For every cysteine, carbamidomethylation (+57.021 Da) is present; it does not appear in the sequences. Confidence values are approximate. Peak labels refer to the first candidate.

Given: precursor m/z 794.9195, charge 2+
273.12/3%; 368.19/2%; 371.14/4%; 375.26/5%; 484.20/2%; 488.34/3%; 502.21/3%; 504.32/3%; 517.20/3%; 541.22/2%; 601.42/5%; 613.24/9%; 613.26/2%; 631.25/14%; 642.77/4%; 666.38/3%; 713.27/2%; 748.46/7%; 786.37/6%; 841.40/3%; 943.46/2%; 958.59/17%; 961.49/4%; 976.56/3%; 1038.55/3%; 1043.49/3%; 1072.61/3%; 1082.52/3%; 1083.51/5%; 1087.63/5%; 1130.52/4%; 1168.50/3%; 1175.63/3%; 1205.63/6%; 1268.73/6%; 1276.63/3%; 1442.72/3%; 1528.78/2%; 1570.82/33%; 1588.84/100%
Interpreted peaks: 748.46: y6, 958.59: y8 +PI, 1087.63: y9 +E, 502.21: b4, 631.25: b5 +E, 1083.51: b9, 1442.72: b12 +LFV, 484.20: b4-H2O, 613.24: b5-H2O, 1588.84: precursor
Potential peptides:
* EEDKEPIIELFVK [90%]
Mods: none | Formula: C73H117N15O24 | Calculated mass: 1587.8396 Da | Precursor error: -9.5 ppm | Intensity explained: 55% | Bonds covered: 5 of 12 | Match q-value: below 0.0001 | Protein match: Chloride intracellular channel protein 4 (CLIC4, Q9XSA7) | Protein positions: 12-24 | Species: Bos taurus | Order taken from the database: E1-K4, P6-I7, I8-E9, L10-V12

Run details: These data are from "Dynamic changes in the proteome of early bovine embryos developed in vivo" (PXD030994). Sample species: Bos taurus. Conditions of this sample: strain: Holstein (donor dams); material: pooled embryos; setting: developed in vivo; time: 8-12 cell stage. Digestion of the proteins employed trypsin. The instrument was timsTOF Pro.